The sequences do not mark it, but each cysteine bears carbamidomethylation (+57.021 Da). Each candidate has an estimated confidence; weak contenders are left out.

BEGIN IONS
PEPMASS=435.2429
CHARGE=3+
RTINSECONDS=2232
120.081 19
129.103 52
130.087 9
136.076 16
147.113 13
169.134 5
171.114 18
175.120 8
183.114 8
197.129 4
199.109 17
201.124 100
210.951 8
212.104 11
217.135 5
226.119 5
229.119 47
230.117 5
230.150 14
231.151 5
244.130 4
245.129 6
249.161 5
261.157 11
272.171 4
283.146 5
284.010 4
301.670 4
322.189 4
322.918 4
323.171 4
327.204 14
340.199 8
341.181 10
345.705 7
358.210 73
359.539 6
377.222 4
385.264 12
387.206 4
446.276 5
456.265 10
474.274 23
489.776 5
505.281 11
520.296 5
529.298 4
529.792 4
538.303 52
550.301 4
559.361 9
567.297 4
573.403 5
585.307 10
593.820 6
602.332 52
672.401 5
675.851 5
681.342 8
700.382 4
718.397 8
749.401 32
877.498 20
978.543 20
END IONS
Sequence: VEPTKFPFPNK [secure]
Modifications: none
Molecular formula: C63H94N14O16
Monoisotopic mass: 1302.6972 Da
Error: +7.4 ppm
Share of listed intensity explained: 79%
Measured neutral mass: 1302.707 Da
Peak identities: y1 147.113 | y2 261.157 | y3 358.210 | y4 505.281 | y5 602.332 | y5²⁺ 301.670 | y6 749.401 | y7 877.498 | y8 978.543 | y8²⁺ 489.776 | y9²⁺ 538.303 | b2 229.119 | y1-H2O 129.103 | y1-NH3 130.087 | y2-NH3 244.130 | y3-H2O 340.199 | y3-NH3 341.181 | y5-NH3 585.307 | y9-H2O²⁺ 529.298 | y9-NH3²⁺ 529.792 | y10-H2O²⁺ 593.820 | a2 201.124 | internal PT-CO 171.114 | internal PT 199.109 | internal PN 212.104 | internal FP-CO 217.135 | internal TK 230.150 | internal FP 245.129 | internal PTK 327.204 | internal TKF 377.222 | internal PTKF 474.274 | internal KFPF 520.296 | internal PTKFPF 718.397 | F immonium 120.081

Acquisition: The analysed material came from Homo sapiens. The protein sample was treated with trypsin for digestion. Fragmentation method: HCD.